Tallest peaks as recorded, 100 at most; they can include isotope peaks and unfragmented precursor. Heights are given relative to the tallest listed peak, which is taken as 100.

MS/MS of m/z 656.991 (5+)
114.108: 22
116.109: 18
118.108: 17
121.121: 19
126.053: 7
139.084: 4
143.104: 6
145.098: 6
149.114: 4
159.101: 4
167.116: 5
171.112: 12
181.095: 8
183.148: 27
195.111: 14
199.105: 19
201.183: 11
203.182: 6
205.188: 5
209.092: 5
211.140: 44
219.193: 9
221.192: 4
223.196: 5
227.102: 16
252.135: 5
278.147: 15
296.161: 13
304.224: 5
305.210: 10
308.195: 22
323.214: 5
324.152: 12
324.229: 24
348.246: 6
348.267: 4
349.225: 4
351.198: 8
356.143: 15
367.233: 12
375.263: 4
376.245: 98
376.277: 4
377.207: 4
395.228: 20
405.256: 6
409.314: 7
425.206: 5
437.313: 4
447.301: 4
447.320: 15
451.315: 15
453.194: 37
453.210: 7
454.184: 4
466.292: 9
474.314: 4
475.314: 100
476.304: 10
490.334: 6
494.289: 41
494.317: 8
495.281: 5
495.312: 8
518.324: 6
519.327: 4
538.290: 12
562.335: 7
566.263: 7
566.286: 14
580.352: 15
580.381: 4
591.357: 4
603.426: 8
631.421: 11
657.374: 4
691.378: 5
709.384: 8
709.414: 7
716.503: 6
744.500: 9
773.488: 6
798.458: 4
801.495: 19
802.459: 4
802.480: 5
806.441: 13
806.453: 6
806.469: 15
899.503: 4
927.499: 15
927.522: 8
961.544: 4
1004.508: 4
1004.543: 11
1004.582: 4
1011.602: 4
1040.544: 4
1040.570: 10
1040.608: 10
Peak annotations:
y1 451.315
y2 580.352
y3 709.414
y4 806.453
y6 1004.543
b1 376.245
b2 475.314
b5 798.458
b6 927.499
b7 1040.608
y2-H2O 562.335
y3-H2O 691.378
a1 348.246
a2 447.320
a6 899.503
int. IPP 308.195
int. PPE 324.152
int. PEE 356.143
int. PPTV 395.228
int. PPEE 453.194
int. PPTVV 494.289
tag ion 305.210
reporter ion 114.108
reporter ion 116.109
reporter ion 118.108
reporter ion 121.121
Suggested sequence: [+304.2054]-AVPPEEIPPTVVPPIPLLLPTPEEK[+304.2054] (confidence 90%)
PTMs: an iTRAQ 8-plex tag on the N-terminus and an iTRAQ 8-plex tag on K25; Chemical formula: C141[13C]14H254N32[15N]2O42; Theoretical neutral mass: 3279.9195 Da; Matched intensity: 47%; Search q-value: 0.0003; Source protein: Titin (TTN, A0ABI8A553); Protein positions: 10183-10207

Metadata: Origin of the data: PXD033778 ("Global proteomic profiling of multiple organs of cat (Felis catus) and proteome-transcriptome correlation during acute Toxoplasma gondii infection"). Biological source: Felis catus. Sample conditions: time: 7 days post-infection. Digestion enzyme: trypsin. The spectra were recorded on TripleTOF 5600.